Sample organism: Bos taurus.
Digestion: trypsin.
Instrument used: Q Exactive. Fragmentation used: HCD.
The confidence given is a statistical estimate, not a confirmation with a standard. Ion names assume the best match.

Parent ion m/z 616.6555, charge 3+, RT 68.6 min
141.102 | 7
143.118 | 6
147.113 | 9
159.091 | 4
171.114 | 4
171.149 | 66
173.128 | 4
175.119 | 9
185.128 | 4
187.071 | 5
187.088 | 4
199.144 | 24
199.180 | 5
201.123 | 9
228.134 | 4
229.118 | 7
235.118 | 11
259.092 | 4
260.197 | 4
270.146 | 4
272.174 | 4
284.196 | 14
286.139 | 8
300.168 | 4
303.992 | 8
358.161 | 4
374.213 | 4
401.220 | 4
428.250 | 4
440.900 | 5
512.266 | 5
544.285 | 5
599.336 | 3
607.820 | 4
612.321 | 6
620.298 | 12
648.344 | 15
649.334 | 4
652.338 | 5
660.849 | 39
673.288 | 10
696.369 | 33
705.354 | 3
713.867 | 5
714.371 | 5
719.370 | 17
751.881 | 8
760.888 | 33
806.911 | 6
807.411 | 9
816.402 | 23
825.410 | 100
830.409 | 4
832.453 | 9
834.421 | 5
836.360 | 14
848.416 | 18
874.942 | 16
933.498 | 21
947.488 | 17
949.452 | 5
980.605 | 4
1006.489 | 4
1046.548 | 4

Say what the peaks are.
y1 +R	175.119
y5	648.344
y8++ +FLD	512.266
y10++ +SI	612.321
y11++ +P	660.849
y12++ +A	696.369
y13++ +E	760.888
y14++ +E	825.410
y15++ +V	874.942
b2 +VV	199.144
y4-NH3	544.285
y8-NH3	1006.489
y11-NH3++	652.338
y13-H2O++	751.881
y14-H2O++	816.402
a2	171.149
internal SI-CO	173.128
internal SI	201.123
internal VE	229.118
internal EE	259.092
internal VEE	358.161

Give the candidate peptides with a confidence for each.
VVEEAPSIFLDSETRR
Chance of being right: 99%
Other candidates: none
Further peaks fit a co-eluting peptide: ADVVESWIGEK, charge 2, m/z 616.81; its peaks: y1 147.113, b2 187.071, b3 286.139, y6 719.370, y7 848.416, y8 947.488, y9 1046.548